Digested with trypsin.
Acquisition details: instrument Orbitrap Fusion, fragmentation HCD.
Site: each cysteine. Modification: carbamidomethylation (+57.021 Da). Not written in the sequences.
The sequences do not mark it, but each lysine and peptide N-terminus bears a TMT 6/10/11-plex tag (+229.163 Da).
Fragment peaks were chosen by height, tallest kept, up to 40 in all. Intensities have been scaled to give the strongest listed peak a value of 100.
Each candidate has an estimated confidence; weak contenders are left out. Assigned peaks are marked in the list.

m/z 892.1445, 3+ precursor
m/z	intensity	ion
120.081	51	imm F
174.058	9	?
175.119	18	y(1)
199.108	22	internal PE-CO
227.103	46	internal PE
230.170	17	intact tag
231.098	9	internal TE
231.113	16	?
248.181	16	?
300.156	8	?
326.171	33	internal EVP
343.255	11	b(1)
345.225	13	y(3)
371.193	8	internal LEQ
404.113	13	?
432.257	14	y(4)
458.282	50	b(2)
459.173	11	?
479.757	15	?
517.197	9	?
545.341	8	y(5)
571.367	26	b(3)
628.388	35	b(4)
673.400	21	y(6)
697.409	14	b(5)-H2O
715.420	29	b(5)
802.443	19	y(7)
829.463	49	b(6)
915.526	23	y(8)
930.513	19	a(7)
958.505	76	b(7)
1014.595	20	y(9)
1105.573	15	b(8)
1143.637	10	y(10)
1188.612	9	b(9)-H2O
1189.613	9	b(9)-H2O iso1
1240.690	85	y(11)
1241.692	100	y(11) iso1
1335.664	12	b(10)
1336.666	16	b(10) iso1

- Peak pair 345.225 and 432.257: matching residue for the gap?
  A residue mass of 87.032, that of serine (S), matches the observed gap of 87.032.

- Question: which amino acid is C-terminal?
  Arginine, symbol R.

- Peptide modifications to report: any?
  Negative.

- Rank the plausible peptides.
    LDLGSNEFTEVPEVLEQLSGLR - 0.99

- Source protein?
  Erbin (Erbin, A0A8I6AE43), residues 189 to 210.

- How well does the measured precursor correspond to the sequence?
  m/z calculated: 892.1427. Resulting error: +2.0 ppm.